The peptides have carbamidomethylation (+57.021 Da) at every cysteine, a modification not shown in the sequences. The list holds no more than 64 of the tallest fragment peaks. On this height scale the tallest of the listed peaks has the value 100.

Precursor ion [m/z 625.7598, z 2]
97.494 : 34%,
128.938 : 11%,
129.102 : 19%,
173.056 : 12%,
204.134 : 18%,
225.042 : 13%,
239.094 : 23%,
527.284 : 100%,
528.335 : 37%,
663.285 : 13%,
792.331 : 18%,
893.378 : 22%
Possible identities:
1) DGGQTESNEEGK (prob. 90%)
Molecular formula: C47H75N15O25; Share of listed intensity explained: 32%; Bonds covered: 5 of 11; Neutral mass: 1249.505 Da
Peak assignments: 129.10 (y1-H2O), 173.06 (b2), 204.13 (y2), 663.29 (y6), 792.33 (y7), 893.38 (y8)

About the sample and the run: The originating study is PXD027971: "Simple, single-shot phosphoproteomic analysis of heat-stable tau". The study's record names Macaca mulatta and Rattus norvegicus. Sample details: material: dorsolateral prefrontal cortex; time: 25.3 years of age; age group: aged; extract: heat-stable fraction, TiO2 phosphopeptide enrichment. Proteolysis was carried out with trypsin. Source instrument: Q Exactive.